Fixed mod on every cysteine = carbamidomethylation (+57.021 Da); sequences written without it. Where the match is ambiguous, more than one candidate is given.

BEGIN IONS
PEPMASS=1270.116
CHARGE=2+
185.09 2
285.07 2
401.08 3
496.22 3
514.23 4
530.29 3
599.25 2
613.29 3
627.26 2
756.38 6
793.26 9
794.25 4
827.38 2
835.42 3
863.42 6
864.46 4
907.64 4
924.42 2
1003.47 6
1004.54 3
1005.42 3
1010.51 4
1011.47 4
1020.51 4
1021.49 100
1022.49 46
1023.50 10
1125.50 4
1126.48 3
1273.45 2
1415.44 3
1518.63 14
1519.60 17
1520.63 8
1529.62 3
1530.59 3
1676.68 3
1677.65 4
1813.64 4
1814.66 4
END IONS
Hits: {"LGIDDLVHFDFMDPPAPETLMR(+10)": "99%"}
Chemical formula: C108[13C]6H173N23[15N]4O34S2
Calculated monoisotopic mass: 2538.2162 Da
Matched intensity: 80%
Bonds covered: 12 of 21
Protein: ATP-dependent RNA helicase DHX15 (DHX15, O43143)
Protein positions: 517-538
Precursor neutral mass: 2538.217 Da
Ion assignments:
y9: 1021.49
y9 13C: 1022.49
b13 13C: 1519.60
b13: 1518.63
b8: 863.42
y6: 756.38
y9-H2O: 1003.47
b9: 1010.51
b5: 514.23
y15 13C: 1814.66
b10: 1125.50
y14 13C: 1677.65
b9 13C: 1011.47
y15: 1813.64
b10 13C: 1126.48
y13: 1529.62
y13 13C: 1530.59
y14: 1676.68
a8: 835.42
y4: 530.29
b5-H2O: 496.22
y1: 185.09
y8: 924.42
a6: 599.25
b6: 627.26
y7: 827.38

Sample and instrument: This one is from Homo sapiens. MS/MS acquired on Orbitrap Fusion. MS2 resolution: low (0.5 m/z tolerance).